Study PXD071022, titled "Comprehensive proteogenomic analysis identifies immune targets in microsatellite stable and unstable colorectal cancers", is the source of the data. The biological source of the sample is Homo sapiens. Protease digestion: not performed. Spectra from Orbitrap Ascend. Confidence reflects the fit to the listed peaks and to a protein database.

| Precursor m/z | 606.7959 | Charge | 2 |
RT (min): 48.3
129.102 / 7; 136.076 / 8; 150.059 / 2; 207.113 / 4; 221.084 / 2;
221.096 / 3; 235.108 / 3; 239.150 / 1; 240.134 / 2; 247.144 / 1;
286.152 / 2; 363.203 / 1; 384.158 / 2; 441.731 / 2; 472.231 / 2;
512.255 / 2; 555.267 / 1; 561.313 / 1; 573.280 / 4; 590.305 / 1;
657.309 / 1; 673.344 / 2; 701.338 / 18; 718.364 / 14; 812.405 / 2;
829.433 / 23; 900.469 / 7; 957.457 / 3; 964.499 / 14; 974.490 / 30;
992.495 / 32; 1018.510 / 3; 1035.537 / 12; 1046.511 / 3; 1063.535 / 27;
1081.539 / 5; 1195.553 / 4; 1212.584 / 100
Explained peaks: 150.059 y1+ +M | 221.096 y2+ +A | 384.158 y3+ +Y | 512.255 y4+ +K | 286.152 b2+ +RE | 472.231 b3+ +W | 573.280 b4+ +T | 701.338 b5+ +Q | 829.433 b6+ +K | 992.495 b7+ +Y | 1063.535 b8+ +A | 555.267 b4-H2O+ | 812.405 b6-NH3+ | 974.490 b7-H2O+ | 1046.511 b8-NH3+ | 673.344 a5+ | 964.499 a7+ | 1035.537 a8+ | 1212.584 precursor+ | 207.113 int. YA-CO | 235.108 int. YA | 363.203 int. KYA | 136.076 imm Y
ID: REWTQKYAM
How sure: secure
Also possible: none in contention
Mods: none
Theoretical neutral mass: 1211.5757 Da
Precursor mass error: +1.3 ppm
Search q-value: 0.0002
Precursor neutral mass: 1211.577 Da
Stretches of unproven order: R1-E2